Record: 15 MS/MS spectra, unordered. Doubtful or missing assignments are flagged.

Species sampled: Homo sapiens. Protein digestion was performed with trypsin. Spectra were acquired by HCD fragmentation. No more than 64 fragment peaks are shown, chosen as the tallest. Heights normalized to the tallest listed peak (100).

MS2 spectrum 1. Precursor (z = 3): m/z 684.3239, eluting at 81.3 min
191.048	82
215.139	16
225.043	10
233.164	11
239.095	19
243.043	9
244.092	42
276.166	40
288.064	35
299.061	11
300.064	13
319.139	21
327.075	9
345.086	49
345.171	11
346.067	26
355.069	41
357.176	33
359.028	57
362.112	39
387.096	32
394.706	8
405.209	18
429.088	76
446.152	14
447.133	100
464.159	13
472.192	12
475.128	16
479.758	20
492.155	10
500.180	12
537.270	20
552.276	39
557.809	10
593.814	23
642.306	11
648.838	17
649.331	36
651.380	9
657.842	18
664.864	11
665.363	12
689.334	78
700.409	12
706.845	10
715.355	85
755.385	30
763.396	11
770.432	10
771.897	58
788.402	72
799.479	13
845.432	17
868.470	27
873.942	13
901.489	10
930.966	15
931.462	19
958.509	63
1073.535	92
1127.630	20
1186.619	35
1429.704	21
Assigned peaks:
* 191.048 = b_1
* 244.092 = internal DQ
* 276.166 = y_2
* 288.064 = b_2-NH3
* 319.139 = internal NGF
* 345.086 = b_3-NH3
* 345.171 = y_5++
* 357.176 = internal IDQ
* 362.112 = b_3
* 394.706 = y_6++
* 405.209 = y_3
* 479.758 = y_8++
* 492.155 = b_4-NH3
* 537.270 = y_9++
* 552.276 = y_4
* 593.814 = y_10++
* 648.838 = y_11-H2O++
* 649.331 = y_11-NH3++
* 657.842 = y_11++
* 689.334 = y_5
* 706.845 = y_12-NH3++
* 715.355 = y_12++
* 771.897 = y_13++
* 788.402 = y_6
* 845.432 = y_14++
* 873.942 = y_15++
* 901.489 = y_7
* 930.966 = y_16++
* 931.462 = y_16++ isotope
* 958.509 = y_8
* 1073.535 = y_9
* 1186.619 = y_10
* 1429.704 = y_12
Candidate sequences:
1. [Carbamyl]-M[Oxidation]NGFIDQIDGIVHFETR - 99%
Modified residues: carbamylation on the N-terminus and oxidation on M1 | Precursor mass error: -3.9 ppm | Explained intensity: 63% | Organism: Homo sapiens | Measured neutral mass: 2049.950 Da

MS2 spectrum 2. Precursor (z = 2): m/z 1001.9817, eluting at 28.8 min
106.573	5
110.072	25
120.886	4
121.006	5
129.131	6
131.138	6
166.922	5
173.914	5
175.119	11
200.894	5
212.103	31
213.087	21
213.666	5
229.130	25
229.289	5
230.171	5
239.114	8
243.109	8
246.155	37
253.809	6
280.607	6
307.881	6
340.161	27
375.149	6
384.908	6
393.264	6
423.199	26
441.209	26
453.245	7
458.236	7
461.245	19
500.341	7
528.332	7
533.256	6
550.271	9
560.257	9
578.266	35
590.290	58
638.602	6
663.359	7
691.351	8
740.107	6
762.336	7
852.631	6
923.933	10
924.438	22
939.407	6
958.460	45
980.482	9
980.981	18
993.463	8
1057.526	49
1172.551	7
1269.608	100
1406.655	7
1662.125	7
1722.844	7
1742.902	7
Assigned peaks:
* 110.072 = imm. H
* 175.119 = y_1
* 212.103 = internal PN
* 213.087 = internal PD
* 229.130 = y_2-NH3
* 239.114 = internal TH
* 243.109 = internal NQ
* 246.155 = y_2
* 340.161 = internal PNQ
* 441.209 = internal PNQT
* 461.245 = y_4
* 578.266 = y_11-NH3++
* 590.290 = y_5
* 762.336 = y_7
* 923.933 = y_17++
* 924.438 = y_17++ isotope
* 958.460 = y_9
* 993.463 = p-NH3++
* 1057.526 = y_10
* 1172.551 = y_11
* 1269.608 = y_12
* 1406.655 = y_13
Candidate sequences:
1. [Carbamyl]-LPNQTHPDVPVGDESQAR - 99%
Modified residues: carbamylation on the N-terminus | Precursor mass error: -0.8 ppm | Explained intensity: 70% | Organism: Homo sapiens | Measured neutral mass: 2001.949 Da

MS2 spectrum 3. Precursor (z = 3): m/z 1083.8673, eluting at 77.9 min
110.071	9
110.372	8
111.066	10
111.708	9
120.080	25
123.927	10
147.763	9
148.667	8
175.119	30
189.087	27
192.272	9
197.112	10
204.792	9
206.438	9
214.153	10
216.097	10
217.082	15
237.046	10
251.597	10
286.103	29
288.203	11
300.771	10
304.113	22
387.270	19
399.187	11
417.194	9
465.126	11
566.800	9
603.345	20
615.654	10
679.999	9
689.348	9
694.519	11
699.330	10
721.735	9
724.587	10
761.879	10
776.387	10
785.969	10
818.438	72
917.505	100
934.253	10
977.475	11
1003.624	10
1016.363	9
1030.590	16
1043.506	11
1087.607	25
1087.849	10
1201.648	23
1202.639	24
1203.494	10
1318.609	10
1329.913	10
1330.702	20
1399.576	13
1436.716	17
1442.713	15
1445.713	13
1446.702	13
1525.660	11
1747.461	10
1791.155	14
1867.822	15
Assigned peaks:
* 110.071 = imm. H
* 120.080 = imm. F
* 175.119 = y_1
* 189.087 = a_2
* 216.097 = internal SQ
* 217.082 = b_2
* 286.103 = b_3-H2O
* 288.203 = y_2
* 304.113 = b_3
* 387.270 = y_3
* 399.187 = b_4-H2O
* 417.194 = b_4
* 603.345 = y_5
* 818.438 = y_7
* 917.505 = y_8
* 1030.590 = y_9
* 1087.607 = y_10
* 1201.648 = y_11
* 1330.702 = y_12
* 1445.713 = y_13
Candidate sequences:
1. SESLQQNLLHGYAFSQDENGIVSQSEVIR isolated at M+1 - 90%
Modified residues: none | Explained intensity: 52% | Organism: Homo sapiens | Measured neutral mass: 3248.580 Da (M+1 peak)

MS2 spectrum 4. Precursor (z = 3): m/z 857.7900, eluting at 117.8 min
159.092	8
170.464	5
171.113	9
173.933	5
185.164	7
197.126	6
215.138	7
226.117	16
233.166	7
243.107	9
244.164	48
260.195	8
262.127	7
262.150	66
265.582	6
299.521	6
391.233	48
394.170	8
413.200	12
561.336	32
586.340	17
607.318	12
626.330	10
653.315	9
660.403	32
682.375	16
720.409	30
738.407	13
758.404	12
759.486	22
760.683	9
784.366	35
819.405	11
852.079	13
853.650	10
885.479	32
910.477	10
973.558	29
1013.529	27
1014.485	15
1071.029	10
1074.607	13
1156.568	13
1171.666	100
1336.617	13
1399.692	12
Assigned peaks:
* 171.113 = internal VA
* 197.126 = internal PV
* 244.164 = y_2
* 391.233 = y_3
* 413.200 = internal PTDV
* 561.336 = y_5
* 586.340 = y_11++
* 607.318 = b_6-H2O
* 660.403 = y_6
* 720.409 = b_7-H2O
* 738.407 = b_7
* 885.479 = b_8
* 973.558 = y_9
* 1013.529 = b_9
* 1074.607 = y_10
* 1171.666 = y_11
* 1399.692 = b_13
Candidate sequences:
1. EGNKPVLFQGNTNPTDVVVAVFPK isolated at M+1 - 65%
2. EGNKPVLFQGNTN[Deamidated]PTDVVVAVFPK - 10%
3. EGNKPVLFQGN[Deamidated]TNPTDVVVAVFPK - 10%
Organism: Homo sapiens | Measured neutral mass: 2570.348 Da (M+1 peak)

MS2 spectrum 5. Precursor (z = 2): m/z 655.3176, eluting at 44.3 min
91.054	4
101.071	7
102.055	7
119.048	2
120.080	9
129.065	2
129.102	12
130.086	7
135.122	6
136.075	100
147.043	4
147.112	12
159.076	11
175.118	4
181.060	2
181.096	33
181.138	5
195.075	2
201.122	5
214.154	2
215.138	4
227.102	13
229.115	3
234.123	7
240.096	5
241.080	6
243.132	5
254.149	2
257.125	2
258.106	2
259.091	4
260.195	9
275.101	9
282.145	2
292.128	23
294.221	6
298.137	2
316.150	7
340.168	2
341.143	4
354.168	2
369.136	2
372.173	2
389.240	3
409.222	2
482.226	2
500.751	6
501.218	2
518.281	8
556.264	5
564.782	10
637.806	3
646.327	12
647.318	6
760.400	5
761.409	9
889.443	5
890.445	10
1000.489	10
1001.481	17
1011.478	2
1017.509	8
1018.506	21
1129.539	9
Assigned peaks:
* 101.071 = imm. Q
* 102.055 = imm. E
* 129.102 = y_1-H2O
* 130.086 = y_1-NH3
* 136.075 = imm. Y
* 147.112 = y_1
* 215.138 = internal EL-CO
* 240.096 = internal QE-H2O
* 241.080 = internal EE-H2O
* 243.132 = internal EL
* 257.125 = internal QQ
* 258.106 = internal QE
* 259.091 = internal EE
* 260.195 = y_2
* 275.101 = b_2-NH3
* 292.128 = b_2
* 372.173 = internal ELE
* 389.240 = y_3
* 500.751 = y_8-NH3++
* 501.218 = internal ELEE
* 518.281 = y_4
* 564.782 = y_9-NH3++
* 647.318 = y_5
* 760.400 = y_6
* 761.409 = y_6 isotope
* 889.443 = y_7
* 890.445 = y_7 isotope
* 1000.489 = y_8-NH3
* 1017.509 = y_8
* 1018.506 = y_8 isotope
Candidate sequences:
1. YQQELEEEIK isolated at M+1 - 90%
Modified residues: none | Explained intensity: 62% | Organism: Homo sapiens | Measured neutral mass: 1308.621 Da (M+1 peak)

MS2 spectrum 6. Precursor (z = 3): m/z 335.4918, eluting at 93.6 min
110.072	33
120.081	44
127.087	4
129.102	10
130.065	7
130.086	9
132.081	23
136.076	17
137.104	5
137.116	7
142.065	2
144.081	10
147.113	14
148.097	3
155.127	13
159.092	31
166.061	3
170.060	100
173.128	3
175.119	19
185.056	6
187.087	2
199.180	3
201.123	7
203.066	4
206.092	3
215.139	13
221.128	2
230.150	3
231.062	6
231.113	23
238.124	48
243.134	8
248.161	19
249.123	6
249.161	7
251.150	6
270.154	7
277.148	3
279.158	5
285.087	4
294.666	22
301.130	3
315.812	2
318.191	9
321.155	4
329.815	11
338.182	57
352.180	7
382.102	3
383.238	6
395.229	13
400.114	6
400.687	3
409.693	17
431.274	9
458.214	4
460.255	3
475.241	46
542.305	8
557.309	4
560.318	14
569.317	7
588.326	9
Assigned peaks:
* 110.072 = imm. H
* 136.076 = imm. Y
* 159.092 = imm. W
* 175.119 = y_1
* 203.066 = internal DD-CO
* 231.062 = internal DD
* 238.124 = y_3++
* 251.150 = internal LH
* 294.666 = y_4++
* 301.130 = internal HY
* 321.155 = y_2-NH3
* 329.815 = p-NH3+++
* 338.182 = y_2
* 352.180 = y_5++
* 400.687 = y_6-H2O++
* 409.693 = y_6++
* 458.214 = y_3-NH3
* 475.241 = y_3
* 588.326 = y_4
Candidate sequences:
1. WDDLHYR - 99%
Modified residues: none | Precursor mass error: +2.4 ppm | Explained intensity: 43% | Organism: Homo sapiens | Measured neutral mass: 1003.454 Da

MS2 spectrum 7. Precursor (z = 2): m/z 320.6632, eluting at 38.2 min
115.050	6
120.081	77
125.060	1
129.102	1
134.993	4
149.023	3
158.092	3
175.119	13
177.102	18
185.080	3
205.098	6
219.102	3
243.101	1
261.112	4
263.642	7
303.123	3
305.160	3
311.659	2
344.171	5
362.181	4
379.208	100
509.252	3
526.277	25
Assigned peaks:
* 115.050 = b_2
* 120.081 = imm. F
* 158.092 = y_1-NH3
* 175.119 = y_1
* 177.102 = internal GF-CO
* 205.098 = internal GF
* 263.642 = y_4++
* 305.160 = y_2-NH3
* 311.659 = p-H2O++
* 362.181 = y_3-NH3
* 379.208 = y_3
* 509.252 = y_4-NH3
* 526.277 = y_4
Candidate sequences:
1. GGFGFR - 80%
Measured neutral mass: 639.312 Da

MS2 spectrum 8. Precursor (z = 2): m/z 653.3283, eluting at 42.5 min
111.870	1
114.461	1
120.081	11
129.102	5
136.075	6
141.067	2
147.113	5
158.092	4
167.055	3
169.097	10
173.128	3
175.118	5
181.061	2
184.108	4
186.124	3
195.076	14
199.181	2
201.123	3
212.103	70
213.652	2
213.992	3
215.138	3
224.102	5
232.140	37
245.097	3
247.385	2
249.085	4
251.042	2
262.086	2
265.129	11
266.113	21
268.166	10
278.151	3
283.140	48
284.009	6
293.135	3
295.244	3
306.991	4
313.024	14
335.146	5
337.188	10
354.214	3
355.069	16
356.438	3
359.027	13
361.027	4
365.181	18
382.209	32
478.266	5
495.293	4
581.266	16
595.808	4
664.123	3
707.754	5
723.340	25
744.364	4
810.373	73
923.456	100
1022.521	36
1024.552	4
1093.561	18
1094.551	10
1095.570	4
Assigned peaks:
* 120.081 = imm. F
* 158.092 = y_1-NH3
* 169.097 = internal PA
* 173.128 = internal LS-CO
* 175.118 = y_1
* 184.108 = a_2
* 195.076 = b_2-NH3
* 201.123 = internal LS
* 212.103 = b_2
* 232.140 = y_2
* 265.129 = b_3-H2O
* 266.113 = b_3-NH3
* 268.166 = internal PAV
* 283.140 = b_3
* 354.214 = a_4
* 365.181 = b_4-NH3
* 382.209 = b_4
* 478.266 = b_5-NH3
* 495.293 = b_5
* 581.266 = y_5
* 595.808 = y_12++
* 723.340 = y_7
* 810.373 = y_8
* 923.456 = y_9
* 1022.521 = y_10
* 1093.561 = y_11
Candidate sequences:
1. NPAVLSAASFDGR isolated at M+1 - 90%
Modified residues: none | Explained intensity: 77% | Organism: Homo sapiens | Measured neutral mass: 1304.642 Da (M+1 peak)

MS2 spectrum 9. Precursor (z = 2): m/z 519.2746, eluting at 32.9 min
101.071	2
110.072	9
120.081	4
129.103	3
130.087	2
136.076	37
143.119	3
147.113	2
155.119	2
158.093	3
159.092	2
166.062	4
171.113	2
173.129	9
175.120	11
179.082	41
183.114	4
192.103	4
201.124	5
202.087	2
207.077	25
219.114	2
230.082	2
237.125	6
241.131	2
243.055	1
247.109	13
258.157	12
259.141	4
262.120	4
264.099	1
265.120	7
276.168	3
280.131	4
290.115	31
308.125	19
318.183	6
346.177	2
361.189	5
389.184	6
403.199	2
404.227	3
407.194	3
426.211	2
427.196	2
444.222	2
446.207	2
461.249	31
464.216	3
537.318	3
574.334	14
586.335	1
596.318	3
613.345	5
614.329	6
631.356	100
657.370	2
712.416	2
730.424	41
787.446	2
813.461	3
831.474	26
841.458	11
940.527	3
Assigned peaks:
* 101.071 = imm. Q
* 136.076 = imm. Y
* 143.119 = internal GL-CO
* 158.093 = y_1-NH3
* 171.113 = internal GL
* 173.129 = internal TV-CO
* 175.120 = y_1
* 179.082 = a_1
* 183.114 = internal TV-H2O
* 201.124 = internal TV
* 207.077 = b_1
* 258.157 = y_2-H2O
* 259.141 = y_2-NH3
* 276.168 = y_2
* 280.131 = a_2
* 290.115 = b_2-H2O
* 308.125 = b_2
* 389.184 = b_3-H2O
* 404.227 = y_3
* 407.194 = b_3
* 444.222 = y_4-NH3
* 446.207 = b_4-H2O
* 461.249 = y_4
* 464.216 = b_4
* 574.334 = y_5
* 613.345 = y_6-H2O
* 614.329 = y_6-NH3
* 631.356 = y_6
* 712.416 = y_7-H2O
* 730.424 = y_7
* 813.461 = y_8-H2O
* 831.474 = y_8
Candidate sequences:
1. [Carbamyl]-YTVGLGQTR - 99%
Modified residues: carbamylation on the N-terminus | Precursor mass error: +4.3 ppm | Explained intensity: 80% | Organism: Homo sapiens | Measured neutral mass: 1036.535 Da

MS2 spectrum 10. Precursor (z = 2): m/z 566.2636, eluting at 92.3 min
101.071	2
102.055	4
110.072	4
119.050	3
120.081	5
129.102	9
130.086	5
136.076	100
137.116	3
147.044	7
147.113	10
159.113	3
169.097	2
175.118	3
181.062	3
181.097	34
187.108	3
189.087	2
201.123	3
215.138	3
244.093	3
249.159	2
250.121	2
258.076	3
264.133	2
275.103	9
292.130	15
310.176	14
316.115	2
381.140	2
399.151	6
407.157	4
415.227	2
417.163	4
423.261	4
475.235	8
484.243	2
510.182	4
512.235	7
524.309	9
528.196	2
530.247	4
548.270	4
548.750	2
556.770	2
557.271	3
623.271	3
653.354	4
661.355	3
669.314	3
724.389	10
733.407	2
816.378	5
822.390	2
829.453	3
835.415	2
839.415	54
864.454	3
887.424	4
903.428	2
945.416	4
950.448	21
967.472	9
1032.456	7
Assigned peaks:
* 101.071 = imm. Q
* 102.055 = imm. E
* 129.102 = y_1-H2O
* 130.086 = y_1-NH3
* 136.076 = imm. Y
* 147.113 = y_1
* 215.138 = internal TL
* 244.093 = internal QD
* 264.133 = a_2
* 275.103 = b_2-NH3
* 292.130 = b_2
* 310.176 = y_2
* 316.115 = internal DAE
* 407.157 = b_3
* 417.163 = internal DAET
* 423.261 = y_3
* 475.235 = y_8-H2O++
* 484.243 = y_8++
* 524.309 = y_4
* 556.770 = p-H2O++
* 557.271 = p-H2O++ isotope
* 653.354 = y_5
* 724.389 = y_6
* 822.390 = y_7-NH3
* 839.415 = y_7
* 950.448 = y_8-NH3
* 967.472 = y_8
Candidate sequences:
1. YQDAETLYK isolated at M+1 - 90%
Modified residues: none | Explained intensity: 67% | Organism: Homo sapiens | Measured neutral mass: 1130.513 Da (M+1 peak)

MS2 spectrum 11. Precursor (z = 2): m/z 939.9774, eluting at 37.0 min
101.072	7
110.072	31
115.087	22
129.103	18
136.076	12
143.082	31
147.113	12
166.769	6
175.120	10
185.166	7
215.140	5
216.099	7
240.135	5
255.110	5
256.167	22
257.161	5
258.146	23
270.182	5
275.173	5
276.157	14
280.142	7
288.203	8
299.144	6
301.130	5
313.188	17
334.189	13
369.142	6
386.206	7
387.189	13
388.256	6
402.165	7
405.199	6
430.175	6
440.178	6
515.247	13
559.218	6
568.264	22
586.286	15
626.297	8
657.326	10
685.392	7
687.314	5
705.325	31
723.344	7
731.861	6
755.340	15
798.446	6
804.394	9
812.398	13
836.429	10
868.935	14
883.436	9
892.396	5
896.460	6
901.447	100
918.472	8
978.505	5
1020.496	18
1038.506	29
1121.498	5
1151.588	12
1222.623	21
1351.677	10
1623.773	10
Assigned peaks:
* 101.072 = imm. Q
* 110.072 = imm. H
* 115.087 = a_1
* 129.103 = y_1-H2O
* 136.076 = imm. Y
* 143.082 = b_1
* 147.113 = y_1
* 216.099 = internal SQ
* 256.167 = b_2
* 258.146 = y_2-H2O
* 276.157 = y_2
* 301.130 = internal HY
* 313.188 = b_3
* 334.189 = internal HPV
* 386.206 = internal LGSQ
* 387.189 = y_3-H2O
* 402.165 = internal GSQE
* 405.199 = y_3
* 430.175 = internal HYE
* 559.218 = internal HYEE
* 568.264 = y_4
* 626.297 = internal PVHYE
* 657.326 = b_6
* 687.314 = y_5-H2O
* 705.325 = y_5
* 731.861 = y_12-NH3++
* 755.340 = internal PVHYEE
* 804.394 = y_6
* 812.398 = y_14++
* 868.935 = y_15++
* 883.436 = y_7-H2O
* 901.447 = y_7
* 978.505 = b_9
* 1020.496 = y_8-H2O
* 1038.506 = y_8
* 1151.588 = y_9
* 1222.623 = y_10
* 1351.677 = y_11
* 1623.773 = y_14
Candidate sequences:
1. [Carbamyl]-VLGSQEALHPVHYEEK - 99%
Modified residues: carbamylation on the N-terminus | Precursor mass error: +7.0 ppm | Explained intensity: 78% | Organism: Homo sapiens | Measured neutral mass: 1877.940 Da

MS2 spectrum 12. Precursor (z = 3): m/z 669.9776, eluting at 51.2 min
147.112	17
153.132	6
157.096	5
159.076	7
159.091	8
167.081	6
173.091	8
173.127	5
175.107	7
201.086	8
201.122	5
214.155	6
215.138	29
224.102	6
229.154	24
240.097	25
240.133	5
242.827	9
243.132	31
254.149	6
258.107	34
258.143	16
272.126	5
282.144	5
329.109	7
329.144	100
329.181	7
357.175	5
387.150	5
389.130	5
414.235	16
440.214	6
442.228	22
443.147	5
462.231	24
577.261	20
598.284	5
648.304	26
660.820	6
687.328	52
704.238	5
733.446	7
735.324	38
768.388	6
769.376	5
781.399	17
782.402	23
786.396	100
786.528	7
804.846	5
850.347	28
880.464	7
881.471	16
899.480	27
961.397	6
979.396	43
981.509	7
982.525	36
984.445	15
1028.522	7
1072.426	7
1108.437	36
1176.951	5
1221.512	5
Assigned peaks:
* 147.112 = y_1
* 159.076 = internal SA
* 159.091 = imm. W
* 173.091 = internal TA
* 215.138 = internal LE-CO
* 240.097 = internal QE-H2O
* 240.133 = b_2-NH3
* 243.132 = internal LE
* 258.107 = internal QE
* 258.143 = y_2-H2O
* 387.150 = internal QEE
* 389.130 = internal DSAD
* 462.231 = y_3
* 577.261 = y_4
* 598.284 = b_5-H2O
* 687.328 = b_6
* 735.324 = y_6
* 768.388 = b_7-H2O
* 769.376 = b_7-NH3
* 786.396 = b_7
* 850.347 = y_7
* 881.471 = b_8-H2O
* 899.480 = b_8
* 979.396 = y_8
* 1028.522 = b_9
* 1108.437 = y_9
* 1221.512 = y_10
Candidate sequences:
1. KQEETAVLEEDSADWEK isolated at M+1 - 90%
Modified residues: none | Explained intensity: 57% | Organism: Homo sapiens | Measured neutral mass: 2006.911 Da (M+1 peak)

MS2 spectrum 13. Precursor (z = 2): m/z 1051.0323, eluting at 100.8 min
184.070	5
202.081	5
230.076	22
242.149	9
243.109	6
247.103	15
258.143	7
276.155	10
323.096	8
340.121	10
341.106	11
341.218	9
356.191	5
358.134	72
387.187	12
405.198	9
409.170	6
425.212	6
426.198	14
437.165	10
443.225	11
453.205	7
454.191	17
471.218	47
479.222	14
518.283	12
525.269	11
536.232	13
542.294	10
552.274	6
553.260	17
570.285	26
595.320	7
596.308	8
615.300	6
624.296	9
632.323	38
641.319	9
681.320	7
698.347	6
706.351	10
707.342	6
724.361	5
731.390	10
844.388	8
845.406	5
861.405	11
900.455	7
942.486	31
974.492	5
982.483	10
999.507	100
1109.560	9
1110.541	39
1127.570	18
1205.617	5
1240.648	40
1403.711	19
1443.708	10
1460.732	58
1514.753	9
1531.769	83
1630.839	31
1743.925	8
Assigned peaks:
* 202.081 = a_2
* 230.076 = b_2
* 242.149 = internal QL
* 258.143 = y_2-H2O
* 276.155 = y_2
* 340.121 = b_3-H2O
* 341.106 = b_3-NH3
* 341.218 = internal QLV
* 358.134 = b_3
* 387.187 = y_3-H2O
* 405.198 = y_3
* 425.212 = internal PNVN
* 443.225 = a_4
* 453.205 = b_4-H2O
* 454.191 = b_4-NH3
* 471.218 = b_4
* 518.283 = y_4
* 542.294 = a_5
* 552.274 = b_5-H2O
* 553.260 = b_5-NH3
* 570.285 = b_5
* 615.300 = y_5-NH3
* 624.296 = b_6-NH3
* 632.323 = y_5
* 641.319 = b_6
* 681.320 = b_7-NH3
* 698.347 = b_7
* 731.390 = y_6
* 844.388 = b_8-NH3
* 861.405 = b_8
* 942.486 = y_8
* 974.492 = b_9
* 982.483 = y_9-NH3
* 999.507 = y_9
* 1109.560 = y_10-H2O
* 1110.541 = y_10-NH3
* 1127.570 = y_10
* 1240.648 = y_11
* 1403.711 = y_12
* 1443.708 = y_13-NH3
* 1460.732 = y_13
* 1514.753 = y_14-NH3
* 1531.769 = y_14
* 1630.839 = y_15
* 1743.925 = y_16
Candidate sequences:
1. NN[Deamidated]QLVAGYLQGPNVNLEEK - 95%
Modified residues: deamidation on N2 | Precursor mass error: +0.6 ppm | Explained intensity: 85% | Organism: Homo sapiens | Measured neutral mass: 2100.050 Da

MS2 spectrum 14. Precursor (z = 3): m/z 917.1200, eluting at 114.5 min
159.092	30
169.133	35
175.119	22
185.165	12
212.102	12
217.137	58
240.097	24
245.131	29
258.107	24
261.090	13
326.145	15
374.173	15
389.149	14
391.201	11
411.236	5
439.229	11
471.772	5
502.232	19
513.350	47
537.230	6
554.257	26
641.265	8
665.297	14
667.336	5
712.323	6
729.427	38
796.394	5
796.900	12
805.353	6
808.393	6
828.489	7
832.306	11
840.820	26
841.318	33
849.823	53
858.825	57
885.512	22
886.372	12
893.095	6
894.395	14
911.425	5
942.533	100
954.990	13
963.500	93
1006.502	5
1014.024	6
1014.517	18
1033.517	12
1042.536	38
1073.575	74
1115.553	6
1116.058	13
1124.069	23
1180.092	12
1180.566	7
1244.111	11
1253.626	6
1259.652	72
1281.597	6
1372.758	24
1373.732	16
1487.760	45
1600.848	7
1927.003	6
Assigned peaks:
* 159.092 = imm. W
* 175.119 = y_1
* 212.102 = internal PN
* 217.137 = a_2
* 240.097 = internal EQ-H2O
* 245.131 = b_2
* 258.107 = internal EQ
* 261.090 = internal ME
* 326.145 = internal PNN
* 374.173 = b_3
* 389.149 = internal MEQ
* 439.229 = internal PNNI
* 471.772 = y_9++
* 502.232 = b_4
* 513.350 = y_4
* 554.257 = internal PNNID
* 665.297 = b_5
* 667.336 = internal PNNIDI
* 729.427 = y_6
* 805.353 = b_7-H2O
* 828.489 = y_7
* 885.512 = y_8
* 942.533 = y_9
* 954.990 = y_17-NH3++
* 963.500 = y_17++
* 1014.024 = y_18++
* 1014.517 = y_18++ isotope
* 1033.517 = y_19-H2O++
* 1042.536 = y_19++
* 1073.575 = y_10
* 1115.553 = y_20-NH3++
* 1116.058 = y_20-NH3++ isotope
* 1124.069 = y_20++
* 1244.111 = y_22-NH3++
* 1259.652 = y_11
* 1372.758 = y_12
* 1487.760 = y_13
* 1600.848 = y_14
Candidate sequences:
1. LMEQYGTPNNIDIWMGGVSEPLKR isolated at M+1 - 90%
Modified residues: none | Explained intensity: 73% | Organism: Homo sapiens | Measured neutral mass: 2748.338 Da (M+1 peak)

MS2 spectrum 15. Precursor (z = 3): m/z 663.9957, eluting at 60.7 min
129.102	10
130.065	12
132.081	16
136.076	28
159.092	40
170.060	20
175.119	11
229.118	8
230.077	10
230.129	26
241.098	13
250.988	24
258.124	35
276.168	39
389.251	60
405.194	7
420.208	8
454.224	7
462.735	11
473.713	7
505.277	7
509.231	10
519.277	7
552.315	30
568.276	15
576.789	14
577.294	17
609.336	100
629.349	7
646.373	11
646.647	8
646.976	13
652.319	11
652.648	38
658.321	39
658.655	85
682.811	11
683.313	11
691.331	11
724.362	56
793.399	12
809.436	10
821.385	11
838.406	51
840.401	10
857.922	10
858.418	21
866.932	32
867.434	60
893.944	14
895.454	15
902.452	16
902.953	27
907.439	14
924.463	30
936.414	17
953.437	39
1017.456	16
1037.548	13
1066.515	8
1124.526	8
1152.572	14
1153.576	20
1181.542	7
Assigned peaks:
* 136.076 = imm. Y
* 159.092 = imm. W
* 175.119 = y_1
* 229.118 = internal DL
* 230.077 = internal DN
* 230.129 = a_2
* 258.124 = b_2
* 276.168 = y_2
* 389.251 = y_3
* 405.194 = b_3
* 454.224 = b_7-NH3++
* 462.735 = b_7++
* 519.277 = b_8++
* 552.315 = y_4
* 568.276 = b_9-NH3++
* 576.789 = b_9++
* 577.294 = b_9++ isotope
* 609.336 = y_5
* 629.349 = b_5-NH3
* 646.373 = b_5
* 658.321 = p-NH3+++
* 658.655 = p-NH3+++ isotope
* 682.811 = b_11-NH3++
* 683.313 = b_11-NH3++ isotope
* 691.331 = b_11++
* 724.362 = y_6
* 793.399 = y_13++
* 809.436 = b_6
* 821.385 = y_7-NH3
* 838.406 = y_7
* 858.418 = y_14-NH3++
* 866.932 = y_14++
* 867.434 = y_14++ isotope
* 893.944 = y_15-NH3++
* 902.452 = y_15++
* 902.953 = y_15++ isotope
* 907.439 = b_7-NH3
* 924.463 = b_7
* 936.414 = y_8-NH3
* 953.437 = y_8
* 1037.548 = b_8
* 1066.515 = y_9
* 1152.572 = b_9
* 1153.576 = b_9 isotope
* 1181.542 = y_10
Candidate sequences:
1. WAFKLYDLDNDGYITR - 99%
Modified residues: none | Precursor mass error: +1.0 ppm | Explained intensity: 81% | Organism: Homo sapiens | Measured neutral mass: 1988.965 Da